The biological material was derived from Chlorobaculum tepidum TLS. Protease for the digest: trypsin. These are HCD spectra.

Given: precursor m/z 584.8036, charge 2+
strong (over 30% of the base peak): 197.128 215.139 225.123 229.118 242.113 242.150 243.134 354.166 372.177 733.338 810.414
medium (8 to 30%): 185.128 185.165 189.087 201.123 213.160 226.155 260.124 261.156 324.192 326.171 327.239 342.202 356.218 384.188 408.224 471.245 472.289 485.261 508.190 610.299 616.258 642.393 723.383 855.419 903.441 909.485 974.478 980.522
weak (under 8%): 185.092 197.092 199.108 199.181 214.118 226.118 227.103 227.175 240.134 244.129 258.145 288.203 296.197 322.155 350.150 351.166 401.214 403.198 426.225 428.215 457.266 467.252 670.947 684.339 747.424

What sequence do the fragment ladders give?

The precursor ion at m/z 584.8036 carries charge 2+, so its neutral mass is 1167.593 Da.

y series, C-terminal end first, starting from the mass of water plus a proton (19.018):
y2 261.156: +242.138 = a gap that could be E + L/I, or K + N
y3 408.224: +147.068 = F
y? 610.299: +202.075 = a gap that could be A + M, or C + V, or D + S
y? 723.383: +113.084 = L/I
y? 810.414: +87.031 = S
y? 909.485: +99.071 = V
y? 980.522: +71.037 = A
From the last y ion to the whole peptide (MH+): 188.08 = a gap that could be G + M, or S + T

b series, reading in from the N-terminus, initial value a proton (1.007):
b2 189.087: +188.080 = a gap that could be G + M, or S + T
b3 260.124: +71.037 = A

These singly charged ions give only part of the sequence: [gap 188.080]AVSL[gap 202.075]F[gap 242.138]. I and L are not distinguished.

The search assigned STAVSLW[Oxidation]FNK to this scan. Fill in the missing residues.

The gap of 188.080 is ST, calculated 188.080.
The gap of 202.075 is W[Oxidation], calculated 202.074.
The gap of 242.138 is NK, calculated 242.138.
Whole peptide: calculated 1167.592 Da, measured 1167.593.

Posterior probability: 0.90
Peak assignments:
m/z 810.414: y6+
m/z 242.113: b3-H2O+
m/z 980.522: y8+
m/z 909.485: y7+
m/z 408.224: y3+
m/z 260.124: b3+
m/z 610.299: y4+
m/z 189.087: b2+
m/z 261.156: y2+
m/z 723.383: y5+
m/z 428.215: b5-H2O+
m/z 240.134: internal-AVS-H2O
m/z 244.129: y2-NH3+
m/z 258.145: internal-AVS
m/z 403.198: internal-SLW[Oxidation]